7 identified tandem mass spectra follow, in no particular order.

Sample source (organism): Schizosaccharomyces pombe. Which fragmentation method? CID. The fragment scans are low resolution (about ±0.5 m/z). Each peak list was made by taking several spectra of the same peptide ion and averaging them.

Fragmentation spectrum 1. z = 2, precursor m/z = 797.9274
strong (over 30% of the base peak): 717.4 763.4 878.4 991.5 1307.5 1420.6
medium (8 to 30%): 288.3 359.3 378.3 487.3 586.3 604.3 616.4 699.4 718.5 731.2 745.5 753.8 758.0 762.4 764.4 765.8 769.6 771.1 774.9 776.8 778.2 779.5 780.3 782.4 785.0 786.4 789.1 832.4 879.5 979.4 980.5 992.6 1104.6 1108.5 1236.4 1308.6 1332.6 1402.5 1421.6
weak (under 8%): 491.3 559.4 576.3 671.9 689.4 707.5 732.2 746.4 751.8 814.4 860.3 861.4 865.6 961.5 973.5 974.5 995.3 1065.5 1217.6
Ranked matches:
- VYDLLLDFEQALR | 99%
Formula: C74H115N17O22
Theoretical neutral mass: 1593.8403 Da
Order not shown by the fragments: V1-Y2
Identified fragments: 288.3 = y2, 359.3 = y3, 487.3 = y4, 491.3 = b4, 576.3 = a5, 586.3 = b5-H2O, 604.3 = b5, 616.4 = y5, 689.4 = a6, 699.4 = b6-H2O, 717.4 = b6, 718.5 = b6 isotope, 763.4 = y6, 764.4 = y6 isotope, 789.1 = precursor-H2O++, 814.4 = b7-H2O, 832.4 = b7, 860.3 = y7-H2O, 861.4 = y7-NH3, 878.4 = y7, 879.5 = y7 isotope, 961.5 = b8-H2O, 973.5 = y8-H2O, 979.4 = b8, 980.5 = b8 isotope, 991.5 = y8, 992.6 = y8 isotope, 1104.6 = y9, 1108.5 = b9, 1217.6 = y10, 1307.5 = b11, 1308.6 = b11 isotope, 1332.6 = y11, 1420.6 = b12, 1421.6 = b12 isotope

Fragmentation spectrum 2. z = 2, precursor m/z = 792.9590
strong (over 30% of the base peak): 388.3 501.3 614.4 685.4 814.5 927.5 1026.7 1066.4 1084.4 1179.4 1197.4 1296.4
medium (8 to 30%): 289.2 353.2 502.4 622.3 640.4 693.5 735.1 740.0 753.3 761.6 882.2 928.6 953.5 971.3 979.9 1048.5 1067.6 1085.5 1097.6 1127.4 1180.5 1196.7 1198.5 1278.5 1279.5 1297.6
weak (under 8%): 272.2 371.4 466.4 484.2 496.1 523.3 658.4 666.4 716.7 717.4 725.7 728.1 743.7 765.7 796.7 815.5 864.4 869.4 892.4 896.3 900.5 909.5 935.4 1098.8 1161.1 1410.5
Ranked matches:
- WTTVAVLEALLVNR | 95%
Formula: C73H121N19O20
Theoretical neutral mass: 1583.9035 Da
Order not shown by the fragments: W1-T3, N13-R14
Identified fragments: 272.2 = y2-NH3, 289.2 = y2, 388.3 = y3, 484.2 = y4-NH3, 501.3 = y4, 502.4 = y4 isotope, 614.4 = y5, 640.4 = b6-H2O or y12-H2O++, 658.4 = b6, 685.4 = y6, 753.3 = b7-H2O, 814.5 = y7, 815.5 = y7 isotope, 900.5 = b8, 909.5 = y8-H2O, 927.5 = y8, 928.6 = y8 isotope, 953.5 = b9-H2O, 971.3 = b9, 1026.7 = y9, 1066.4 = b10-H2O, 1067.6 = b10-H2O isotope, 1084.4 = b10, 1085.5 = b10 isotope, 1097.6 = y10, 1196.7 = y11, 1197.4 = b11, 1198.5 = b11 isotope

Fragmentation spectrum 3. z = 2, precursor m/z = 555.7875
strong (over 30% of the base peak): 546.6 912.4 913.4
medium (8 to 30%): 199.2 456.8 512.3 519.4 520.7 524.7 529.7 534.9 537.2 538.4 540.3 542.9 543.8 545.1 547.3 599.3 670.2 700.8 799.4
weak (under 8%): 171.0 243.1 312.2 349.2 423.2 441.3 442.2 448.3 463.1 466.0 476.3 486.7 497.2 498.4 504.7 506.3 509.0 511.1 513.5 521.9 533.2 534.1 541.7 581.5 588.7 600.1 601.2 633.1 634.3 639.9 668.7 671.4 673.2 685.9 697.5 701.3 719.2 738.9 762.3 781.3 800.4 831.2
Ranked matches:
- VVLEASYSDK | 99%
Formula: C49H79N11O18
Theoretical neutral mass: 1109.5605 Da
Order not shown by the fragments: S6-Y7, S8-K10
Identified fragments: 199.2 = b2, 312.2 = b3, 349.2 = y3, 423.2 = b4-H2O, 441.3 = b4, 456.8 = y8++, 506.3 = y9++, 512.3 = b5 or y4, 546.6 = precursor-H2O++, 599.3 = y5, 670.2 = y6, 781.3 = y7-H2O, 799.4 = y7, 800.4 = y7 isotope, 912.4 = y8, 913.4 = y8 isotope

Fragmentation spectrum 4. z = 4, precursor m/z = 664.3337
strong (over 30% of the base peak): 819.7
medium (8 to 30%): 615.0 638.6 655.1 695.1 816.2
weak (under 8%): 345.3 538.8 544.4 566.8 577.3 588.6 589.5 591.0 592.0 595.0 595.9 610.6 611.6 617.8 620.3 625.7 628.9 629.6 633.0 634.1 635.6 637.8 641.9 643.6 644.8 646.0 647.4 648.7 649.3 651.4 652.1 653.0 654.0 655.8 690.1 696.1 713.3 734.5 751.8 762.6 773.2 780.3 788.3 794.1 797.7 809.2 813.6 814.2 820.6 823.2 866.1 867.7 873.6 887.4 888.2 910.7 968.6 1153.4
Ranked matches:
- VVPNGEEDAIELLSAM[+15.9949]LVYDPAHR | 85%
Formula: C116H184N30O39S
Theoretical neutral mass: 2653.3058 Da
Order not shown by the fragments: P3-I10, E11-L12, L13-R24
Identified fragments: 634.1 = b12++, 638.6 = y11++ or y17-NH3+++, 695.1 = y12++, 816.2 = y14++, 819.7 = y22+++

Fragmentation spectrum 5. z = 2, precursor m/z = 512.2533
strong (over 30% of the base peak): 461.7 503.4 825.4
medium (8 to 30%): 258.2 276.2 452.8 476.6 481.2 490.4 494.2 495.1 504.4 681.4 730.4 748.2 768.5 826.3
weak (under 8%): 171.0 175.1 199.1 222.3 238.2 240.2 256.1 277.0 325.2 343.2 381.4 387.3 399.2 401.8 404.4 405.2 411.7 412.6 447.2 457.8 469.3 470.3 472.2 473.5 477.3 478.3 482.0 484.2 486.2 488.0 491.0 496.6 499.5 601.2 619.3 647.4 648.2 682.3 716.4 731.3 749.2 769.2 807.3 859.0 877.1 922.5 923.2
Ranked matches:
- TPGSYIEEK | 99%
Formula: C45H70N10O17
Theoretical neutral mass: 1022.4920 Da
Order not shown by the fragments: Y5-I6, E8-K9
Identified fragments: 199.1 = b2, 238.2 = b3-H2O, 256.1 = b3, 258.2 = y2-H2O, 276.2 = y2, 325.2 = b4-H2O, 343.2 = b4, 387.3 = y3-H2O, 405.2 = y3, 452.8 = y8-H2O++, 461.7 = y8++, 503.4 = precursor-H2O++, 619.3 = b6, 681.4 = y5, 682.3 = y5 isotope, 730.4 = b7-H2O, 731.3 = b7-H2O isotope, 768.5 = y6, 825.4 = y7, 826.3 = y7 isotope, 922.5 = y8

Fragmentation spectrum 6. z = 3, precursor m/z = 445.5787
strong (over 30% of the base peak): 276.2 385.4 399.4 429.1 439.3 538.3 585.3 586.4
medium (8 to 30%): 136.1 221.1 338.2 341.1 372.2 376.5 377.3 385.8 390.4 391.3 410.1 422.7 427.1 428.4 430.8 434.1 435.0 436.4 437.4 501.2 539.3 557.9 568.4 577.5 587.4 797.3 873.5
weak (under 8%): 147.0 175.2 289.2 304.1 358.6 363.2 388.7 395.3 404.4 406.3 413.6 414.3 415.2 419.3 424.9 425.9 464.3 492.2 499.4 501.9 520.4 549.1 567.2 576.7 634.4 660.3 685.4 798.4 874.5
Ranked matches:
- YGLKPTHVTYR | 99%
Formula: C62H95N17O16
Theoretical neutral mass: 1333.7143 Da
Order not shown by the fragments: none
Identified fragments: 136.1 = imm. Y, 175.2 = y1, 221.1 = b2, 338.2 = y2, 388.7 = y6++, 390.4 = b7-H2O++, 399.4 = b7++, 428.4 = y7-H2O++, 439.3 = y3, 499.4 = b9++, 501.2 = y8++, 520.4 = y4-H2O, 538.3 = y4, 539.3 = y4 isotope, 557.9 = y9++, 577.5 = y10-H2O++, 586.4 = y10++, 660.3 = b6, 797.3 = b7, 798.4 = b7 isotope, 873.5 = y7, 874.5 = y7 isotope

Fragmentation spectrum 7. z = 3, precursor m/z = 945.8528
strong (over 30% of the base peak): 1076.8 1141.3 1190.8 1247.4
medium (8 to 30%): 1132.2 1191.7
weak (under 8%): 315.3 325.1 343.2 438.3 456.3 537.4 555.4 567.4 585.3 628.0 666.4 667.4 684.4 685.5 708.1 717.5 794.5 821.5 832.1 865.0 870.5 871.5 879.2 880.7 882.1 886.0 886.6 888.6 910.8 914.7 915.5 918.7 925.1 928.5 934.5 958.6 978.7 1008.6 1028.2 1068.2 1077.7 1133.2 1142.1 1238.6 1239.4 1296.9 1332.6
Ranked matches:
- TAAVIVEPVQGEGGIC[+57.0215]PAKPEFLIALR | 99%
Formula: C128H211N33O37S
Theoretical neutral mass: 2834.5364 Da
Order not shown by the fragments: T1-A2, P8-V9, G11-I15, C16-R27
Identified fragments: 343.2 = b4, 438.3 = b5-H2O, 456.3 = b5, 537.4 = b6-H2O, 555.4 = b6, 666.4 = b7-H2O, 667.4 = b7-H2O isotope, 684.4 = b7, 685.5 = b7 isotope, 708.1 = y12++, 865.0 = y24+++, 888.6 = y25+++, 914.7 = y17++, 978.7 = y18++, 1076.8 = y20++, 1132.2 = y21-H2O++, 1141.3 = y21++, 1190.8 = y22++, 1247.4 = y23++, 1296.9 = y24++